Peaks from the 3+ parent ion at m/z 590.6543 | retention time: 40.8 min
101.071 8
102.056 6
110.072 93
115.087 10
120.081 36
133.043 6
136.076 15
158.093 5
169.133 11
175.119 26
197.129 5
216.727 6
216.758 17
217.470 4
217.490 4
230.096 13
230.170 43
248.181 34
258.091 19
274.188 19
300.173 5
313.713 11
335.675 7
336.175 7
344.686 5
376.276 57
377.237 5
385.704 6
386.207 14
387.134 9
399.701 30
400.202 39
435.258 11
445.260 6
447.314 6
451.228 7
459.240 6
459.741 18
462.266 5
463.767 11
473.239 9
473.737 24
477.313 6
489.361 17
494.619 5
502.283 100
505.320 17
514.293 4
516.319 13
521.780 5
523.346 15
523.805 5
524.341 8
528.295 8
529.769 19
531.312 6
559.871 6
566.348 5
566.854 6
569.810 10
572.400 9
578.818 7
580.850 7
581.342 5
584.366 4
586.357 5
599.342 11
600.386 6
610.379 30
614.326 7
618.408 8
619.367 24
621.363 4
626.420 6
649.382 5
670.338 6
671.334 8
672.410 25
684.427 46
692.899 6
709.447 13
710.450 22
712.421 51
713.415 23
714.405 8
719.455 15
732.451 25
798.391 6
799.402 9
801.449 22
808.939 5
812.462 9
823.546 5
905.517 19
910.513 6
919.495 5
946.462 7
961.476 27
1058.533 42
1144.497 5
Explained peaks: 175.12 y1 +R, 274.19 y2 +V, 516.32 y4 +LE, 672.41 y6 +GV, 801.45 y7 +E, 961.48 y8 +C(cam), 1058.53 y9 +P, 529.77 y9++, 445.26 b3 +(tmt)-GGT, 502.28 b4 +G, 599.34 b5 +P, 712.42 b6 +L, 158.09 y1-NH3, 386.21 y3-NH3, 684.43 a6, 387.13 PC(cam)E internal, 102.06 Imm-E, 133.04 Imm-C(cam), 230.17 intact tag
Possible identities:
1) (tmt)-GGTGPLPC(cam)EGVLEVR (99%)
Theoretical neutral mass: 1768.9345 Da
Mass error: +3.7 ppm
Explained intensity: 33%
Protein: RalA-binding protein 1 (Ralbp1, Q62796)
Residues: 614-628
Species: Rattus norvegicus
Probably mixed in: (tmt)-THSDQFLVSFK(tmt) (3+), giving 376.28 y1, 523.35 y2, 610.38 y3, 670.34 b4, 709.45 y4, 798.39 b5

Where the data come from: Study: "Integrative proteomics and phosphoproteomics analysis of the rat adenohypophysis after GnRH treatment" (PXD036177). The sample material stems from Rattus norvegicus. Sample conditions: material: adenohypophysis; multiplexed conditions: negative control and GnRH (gonadorelin) treated. Digestion enzyme: trypsin. MS instrument: Q Exactive HF | fragmentation: HCD.